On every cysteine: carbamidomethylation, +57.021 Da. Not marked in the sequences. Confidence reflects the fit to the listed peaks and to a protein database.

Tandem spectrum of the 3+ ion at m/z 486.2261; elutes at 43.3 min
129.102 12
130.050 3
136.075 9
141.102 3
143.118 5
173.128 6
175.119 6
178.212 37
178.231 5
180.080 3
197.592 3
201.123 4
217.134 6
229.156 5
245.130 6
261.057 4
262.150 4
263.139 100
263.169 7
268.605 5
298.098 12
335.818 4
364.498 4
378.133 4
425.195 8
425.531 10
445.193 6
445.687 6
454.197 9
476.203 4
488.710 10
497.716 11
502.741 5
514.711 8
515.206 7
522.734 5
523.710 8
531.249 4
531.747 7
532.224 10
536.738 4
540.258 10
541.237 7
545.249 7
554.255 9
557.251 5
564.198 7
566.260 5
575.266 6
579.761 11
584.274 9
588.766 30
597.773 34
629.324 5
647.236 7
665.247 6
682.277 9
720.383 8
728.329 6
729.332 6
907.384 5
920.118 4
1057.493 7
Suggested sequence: HCEHTK[GG]SLSPF
Confidence: 99%
Other possibilities: none in contention
Modifications: a diglycine remnant of ubiquitin on K6
Calculated mass: 1455.6565 Da
Intensity explained: 47%
Bond coverage: 7 of 10
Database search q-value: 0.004
Taxon: Homo sapiens
Order not fixed by the main ion series: H1-C2, E3-H4, P10-F11
Peaks accounted for:
173.128 internal SL-CO
201.123 internal SL
245.130 y2-H2O+
263.139 y2+
298.098 b2+
445.193 b6-H2O++
445.687 b6-NH3++
454.197 b6++
488.710 b7-H2O++
497.716 b7++
545.249 b8-H2O++
554.255 b8++
564.198 b4+
588.766 b9-H2O++
597.773 b9++
647.236 b5-H2O+
665.247 b5+
907.384 b6+

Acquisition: Taxon: Homo sapiens. Sample details: strain: HEK293T; material: cells; genotype: mysterin wild type overexpression; extract: K-ε-GG ubiquitin remnant peptide enrichment. Cleavage enzyme: trypsin. Data were collected with HCD fragmentation on Orbitrap Fusion Lumos.